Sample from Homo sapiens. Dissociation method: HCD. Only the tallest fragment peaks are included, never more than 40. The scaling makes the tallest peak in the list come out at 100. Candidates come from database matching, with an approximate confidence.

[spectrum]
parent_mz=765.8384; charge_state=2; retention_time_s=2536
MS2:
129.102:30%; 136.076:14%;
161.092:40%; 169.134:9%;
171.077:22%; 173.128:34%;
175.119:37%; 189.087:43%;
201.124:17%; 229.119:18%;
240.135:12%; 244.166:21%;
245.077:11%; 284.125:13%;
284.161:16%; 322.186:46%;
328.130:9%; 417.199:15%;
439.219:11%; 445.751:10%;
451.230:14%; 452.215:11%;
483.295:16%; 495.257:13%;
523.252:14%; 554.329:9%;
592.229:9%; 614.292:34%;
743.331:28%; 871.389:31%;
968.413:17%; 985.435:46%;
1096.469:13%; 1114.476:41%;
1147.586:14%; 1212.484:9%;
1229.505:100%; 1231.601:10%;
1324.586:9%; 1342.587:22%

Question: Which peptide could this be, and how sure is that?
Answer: TSLDENQEYEFR, 0.99

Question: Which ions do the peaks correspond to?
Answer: immonium Y at 136.076, a2 at 161.092, b2-18 at 171.077, int(SL-28) at 173.128, y1 at 175.119, b2 at 189.087, int(SL) at 201.124, int(LD) at 229.119, int(DE) at 245.077, b3-18 at 284.161, y2 at 322.186, b4 at 417.199, y3 at 451.230, y4 at 614.292, y5 at 743.331, y6 at 871.389, y7-17 at 968.413, y7 at 985.435, y8-18 at 1096.469, y8 at 1114.476, y9-17 at 1212.484, y9 at 1229.505, y10-18 at 1324.586, y10 at 1342.587

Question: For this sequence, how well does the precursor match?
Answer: m/z calculated: 765.8390. Resulting error: -0.8 ppm.